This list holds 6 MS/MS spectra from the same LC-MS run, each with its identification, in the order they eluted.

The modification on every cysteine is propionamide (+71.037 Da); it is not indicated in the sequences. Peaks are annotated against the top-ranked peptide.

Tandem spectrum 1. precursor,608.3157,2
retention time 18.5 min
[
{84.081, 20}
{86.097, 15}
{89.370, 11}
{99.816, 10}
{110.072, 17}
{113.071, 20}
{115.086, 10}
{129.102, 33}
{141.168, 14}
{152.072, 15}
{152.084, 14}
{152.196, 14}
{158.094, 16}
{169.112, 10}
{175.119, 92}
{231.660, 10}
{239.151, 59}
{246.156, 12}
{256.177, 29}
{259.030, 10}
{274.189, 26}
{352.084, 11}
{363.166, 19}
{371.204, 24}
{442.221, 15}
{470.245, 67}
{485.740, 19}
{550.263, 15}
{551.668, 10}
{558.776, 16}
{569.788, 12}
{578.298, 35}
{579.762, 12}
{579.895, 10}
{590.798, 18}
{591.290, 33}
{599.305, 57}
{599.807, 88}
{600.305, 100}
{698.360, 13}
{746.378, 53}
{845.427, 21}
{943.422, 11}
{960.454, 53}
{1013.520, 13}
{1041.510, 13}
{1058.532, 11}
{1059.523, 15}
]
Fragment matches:
* 175.119 = y1 +R
* 246.156 = y2 +A
* 470.245 = y4 +HS
* 698.360 = y6 +VE
* 845.427 = y7 +F
* 960.454 = y8 +D
* 558.776 = y9²⁺ +R
* 256.177 = b2 +VR
* 371.204 = b3 +D
* 746.378 = b6 +FVE
* 442.221 = b7²⁺ +H
* 485.740 = b8²⁺ +S
* 1041.510 = b9 +A
* 158.094 = y1-NH3
* 943.422 = y8-NH3
* 550.263 = y9-NH3²⁺
* 239.151 = b2-NH3
* 1013.520 = a9
* 599.305 = precursor-H2O²⁺
* 599.807 = precursor-NH3²⁺
* 110.072 = immonium H
* 600.305 = precursor-NH3²⁺ M+1
Peptide matches:
* VRDFVEHSAR	near certain
PTMs: none
Monoisotopic mass: 1214.6156 Da
Backbone bonds with an ion: 8 of 9
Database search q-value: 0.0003
Protein: Phosphoenolpyruvate carboxykinase [GTP], mitochondrial (PCK2, F1MDS3)
Species: Bos taurus
Observed mass: 1214.617 Da

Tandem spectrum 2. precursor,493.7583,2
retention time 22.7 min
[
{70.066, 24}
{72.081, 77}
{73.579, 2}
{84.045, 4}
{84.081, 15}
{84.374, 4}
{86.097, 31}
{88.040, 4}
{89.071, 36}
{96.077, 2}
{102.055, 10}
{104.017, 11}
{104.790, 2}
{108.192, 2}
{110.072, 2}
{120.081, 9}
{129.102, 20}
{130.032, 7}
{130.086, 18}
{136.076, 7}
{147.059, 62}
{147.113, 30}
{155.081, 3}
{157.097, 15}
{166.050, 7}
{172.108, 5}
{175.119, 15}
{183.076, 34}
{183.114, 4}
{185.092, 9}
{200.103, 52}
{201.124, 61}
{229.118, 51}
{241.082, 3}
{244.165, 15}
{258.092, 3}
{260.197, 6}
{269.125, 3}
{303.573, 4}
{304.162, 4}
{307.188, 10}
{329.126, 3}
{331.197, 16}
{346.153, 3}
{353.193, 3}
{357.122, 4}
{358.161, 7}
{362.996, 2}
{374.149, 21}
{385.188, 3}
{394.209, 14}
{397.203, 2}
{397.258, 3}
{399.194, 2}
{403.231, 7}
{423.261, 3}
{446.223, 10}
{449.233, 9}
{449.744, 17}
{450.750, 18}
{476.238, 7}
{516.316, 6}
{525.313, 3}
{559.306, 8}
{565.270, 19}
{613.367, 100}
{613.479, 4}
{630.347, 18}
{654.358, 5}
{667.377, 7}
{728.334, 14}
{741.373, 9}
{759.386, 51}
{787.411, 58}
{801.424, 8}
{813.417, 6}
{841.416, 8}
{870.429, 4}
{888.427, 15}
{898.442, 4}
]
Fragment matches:
* 175.119 = y1 +R
* 304.162 = y2 +E
* 403.231 = y3 +V
* 516.316 = y4 +I
* 613.367 = y5 +P
* 307.188 = y5²⁺
* 787.411 = y6 +C
* 394.209 = y6²⁺
* 200.103 = b2 +AQ
* 374.149 = b3 +C
* 898.442 = y7-NH3
* 449.233 = y7-H2O²⁺
* 183.076 = b2-NH3
* 357.122 = b3-NH3
* 172.108 = a2
* 346.153 = a3
* 201.124 = internal-VE-CO
* 229.118 = internal-VE
* 385.188 = internal-CPI
* 70.066 = immonium P
* 72.081 = immonium V
* 84.045 = immonium E-H2O
* 86.097 = immonium L/I
* 102.055 = immonium E
Peptide matches:
* AQCPIVER	near certain
PTMs: only the fixed ones
Monoisotopic mass: 985.5015 Da
Backbone bonds with an ion: 6 of 7
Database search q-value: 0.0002
Observed mass: 985.502 Da
Probable co-eluting peptide: SPFEQHIK, 2+, precursor 493.26. Ions: y1 147.113, b2 185.092, y2 260.197, y3 397.258, y4 525.313, y5 654.358, y6 801.424

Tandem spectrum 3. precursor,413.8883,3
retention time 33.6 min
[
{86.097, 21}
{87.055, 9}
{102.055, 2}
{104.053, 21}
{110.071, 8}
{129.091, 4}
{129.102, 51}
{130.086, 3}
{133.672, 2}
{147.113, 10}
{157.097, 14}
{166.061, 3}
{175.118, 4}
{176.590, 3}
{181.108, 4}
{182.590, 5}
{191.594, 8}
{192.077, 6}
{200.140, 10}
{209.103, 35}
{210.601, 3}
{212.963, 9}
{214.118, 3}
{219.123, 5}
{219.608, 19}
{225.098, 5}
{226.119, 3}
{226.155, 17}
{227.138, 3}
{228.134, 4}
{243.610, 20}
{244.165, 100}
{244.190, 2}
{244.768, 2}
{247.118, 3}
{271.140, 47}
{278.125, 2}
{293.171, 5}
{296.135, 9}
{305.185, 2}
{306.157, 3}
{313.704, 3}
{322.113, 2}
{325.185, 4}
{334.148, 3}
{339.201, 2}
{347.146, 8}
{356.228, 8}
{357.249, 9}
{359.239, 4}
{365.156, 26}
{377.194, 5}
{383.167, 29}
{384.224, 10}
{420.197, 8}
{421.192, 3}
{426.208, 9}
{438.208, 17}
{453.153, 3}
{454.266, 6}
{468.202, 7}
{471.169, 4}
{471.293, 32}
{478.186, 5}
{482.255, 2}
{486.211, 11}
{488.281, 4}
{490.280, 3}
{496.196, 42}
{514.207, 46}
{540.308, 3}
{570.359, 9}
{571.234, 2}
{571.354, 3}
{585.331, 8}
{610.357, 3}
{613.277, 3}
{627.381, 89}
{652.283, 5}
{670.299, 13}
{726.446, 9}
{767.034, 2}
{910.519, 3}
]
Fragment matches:
* 147.113 = y1 +K
* 244.165 = y2 +P
* 357.249 = y3 +L
* 471.293 = y4 +N
* 570.359 = y5 +V
* 627.381 = y6 +G
* 726.446 = y7 +V
* 209.103 = b2 +AH
* 296.135 = b3 +S
* 383.167 = b4 +S
* 514.207 = b5 +M
* 613.277 = b6 +V
* 670.299 = b7 +G
* 129.102 = y1-H2O
* 130.086 = y1-NH3
* 226.155 = y2-H2O
* 227.138 = y2-NH3
* 454.266 = y4-NH3
* 610.357 = y6-NH3
* 278.125 = b3-H2O
* 365.156 = b4-H2O
* 496.196 = b5-H2O
* 652.283 = b7-H2O
* 181.108 = a2
* 486.211 = a5
* 157.097 = internal-VG
* 200.140 = internal-NL-CO
* 214.118 = internal-VN
* 225.098 = internal-HS
* 228.134 = internal-NL
* 271.140 = internal-GVN
* 325.185 = internal-NLP
* 384.224 = internal-GVNL
* 86.097 = immonium L/I
* 87.055 = immonium N
* 104.053 = immonium M
* 110.071 = immonium H
Peptide matches:
* AHSSMVGVNLPK	near certain
PTMs: none
Monoisotopic mass: 1238.6441 Da
Backbone bonds with an ion: 10 of 11
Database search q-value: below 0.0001
Protein: Phosphoglycerate kinase 1 (PGK1, Q3T0P6)
Species: Bos taurus
Observed mass: 1238.643 Da

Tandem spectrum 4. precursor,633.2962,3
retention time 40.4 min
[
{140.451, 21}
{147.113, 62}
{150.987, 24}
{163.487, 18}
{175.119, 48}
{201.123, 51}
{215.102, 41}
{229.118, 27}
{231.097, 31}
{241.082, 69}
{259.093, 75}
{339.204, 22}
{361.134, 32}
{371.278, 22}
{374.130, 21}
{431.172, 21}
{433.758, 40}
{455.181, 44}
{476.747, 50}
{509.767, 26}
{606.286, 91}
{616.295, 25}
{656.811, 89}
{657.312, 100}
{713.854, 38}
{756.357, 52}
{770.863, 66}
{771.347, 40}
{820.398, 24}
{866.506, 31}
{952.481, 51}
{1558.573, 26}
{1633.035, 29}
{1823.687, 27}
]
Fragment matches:
* 147.113 = y1 +K
* 756.357 = y7
* 952.481 = y9 +PV
* 476.747 = y9²⁺
* 606.286 = y12²⁺ +GSD
* 656.811 = y13²⁺ +T
* 770.863 = y15²⁺ +DL
* 820.398 = y16²⁺ +V
* 259.093 = b2 +EE
* 241.082 = b2-H2O
* 455.181 = b4-H2O
* 231.097 = a2
* 201.123 = internal-EV-CO
* 215.102 = internal-VD
* 229.118 = internal-EV
* 361.134 = internal-TGSD
* 657.312 = y13²⁺ M+1
Peptide matches:
* EEVDLTGSDPVHANTGEK	very likely
PTMs: none
Monoisotopic mass: 1896.8701 Da
Backbone bonds with an ion: 7 of 17
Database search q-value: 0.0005
Protein: leucine--tRNA ligase (LARS2, E1B768)
Species: Bos taurus
Observed mass: 1896.867 Da

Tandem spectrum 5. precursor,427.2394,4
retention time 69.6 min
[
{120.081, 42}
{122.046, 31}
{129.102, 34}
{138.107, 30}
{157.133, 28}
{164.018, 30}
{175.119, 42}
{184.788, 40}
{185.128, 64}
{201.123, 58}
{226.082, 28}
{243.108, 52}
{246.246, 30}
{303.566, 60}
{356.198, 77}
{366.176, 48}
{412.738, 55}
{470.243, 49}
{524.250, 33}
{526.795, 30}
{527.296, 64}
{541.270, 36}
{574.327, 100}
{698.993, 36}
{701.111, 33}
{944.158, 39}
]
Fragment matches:
* 175.119 = y1 +R
* 574.327 = y6
* 356.198 = y7²⁺ +H
* 412.738 = y8²⁺ +L
* 526.795 = y10²⁺ +LD
* 470.243 = b4
* 541.270 = b5 +A
* 524.250 = b5-NH3
* 366.176 = internal-DLH
Peptide matches:
* NLNQALLDLHGLASAR	very likely
PTMs: none
Monoisotopic mass: 1704.9271 Da
Backbone bonds with an ion: 7 of 15
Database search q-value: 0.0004
Observed mass: 1704.928 Da

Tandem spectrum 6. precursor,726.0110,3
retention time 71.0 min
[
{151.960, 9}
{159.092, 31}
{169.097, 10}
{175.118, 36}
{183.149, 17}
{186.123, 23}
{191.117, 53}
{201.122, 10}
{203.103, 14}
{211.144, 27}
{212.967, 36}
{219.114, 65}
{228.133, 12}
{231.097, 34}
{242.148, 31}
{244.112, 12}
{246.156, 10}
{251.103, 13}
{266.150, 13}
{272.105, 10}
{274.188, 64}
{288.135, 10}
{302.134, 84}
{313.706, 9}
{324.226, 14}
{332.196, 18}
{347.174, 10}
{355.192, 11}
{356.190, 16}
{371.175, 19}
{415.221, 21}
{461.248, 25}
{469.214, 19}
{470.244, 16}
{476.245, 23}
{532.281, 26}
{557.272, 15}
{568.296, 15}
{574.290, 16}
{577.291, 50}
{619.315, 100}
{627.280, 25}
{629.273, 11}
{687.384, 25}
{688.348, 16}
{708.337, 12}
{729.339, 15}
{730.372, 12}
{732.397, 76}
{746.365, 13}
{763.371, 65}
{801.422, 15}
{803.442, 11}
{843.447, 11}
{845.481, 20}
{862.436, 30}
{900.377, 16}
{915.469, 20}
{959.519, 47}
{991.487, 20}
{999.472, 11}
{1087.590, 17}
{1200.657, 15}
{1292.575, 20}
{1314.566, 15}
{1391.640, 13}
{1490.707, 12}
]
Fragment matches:
* 175.118 = y1 +R
* 274.188 = y2 +V
* 476.245 = y4 +SD
* 577.291 = y5 +T
* 763.371 = y6 +W
* 862.436 = y7 +V
* 991.487 = y8 +E
* 1292.575 = y11 +GDE
* 1391.640 = y12 +V
* 1490.707 = y13 +V
* 231.097 = b2 +TE
* 302.134 = b3 +A
* 415.221 = b4 +I
* 203.103 = a2
* 371.175 = internal-PCV
* 470.244 = internal-PCVV
* 159.092 = immonium W
Peptide matches:
* TEAIPCVVGDEEVWTSDVR	near certain
PTMs: only the fixed ones
Monoisotopic mass: 2175.0154 Da
Backbone bonds with an ion: 13 of 18
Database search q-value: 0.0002
Protein: Delta-1-pyrroline-5-carboxylate dehydrogenase, mitochondrial (ALDH4A1, A7YWE4)
Species: Bos taurus
Observed mass: 2175.011 Da

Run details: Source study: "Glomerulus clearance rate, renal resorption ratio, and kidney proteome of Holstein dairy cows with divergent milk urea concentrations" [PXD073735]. The sample was obtained from Bos taurus. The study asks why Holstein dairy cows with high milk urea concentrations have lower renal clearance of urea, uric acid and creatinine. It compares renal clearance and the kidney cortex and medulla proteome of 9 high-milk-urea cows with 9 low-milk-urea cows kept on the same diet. Protease used: trypsin. Instrument used: Q Exactive HF.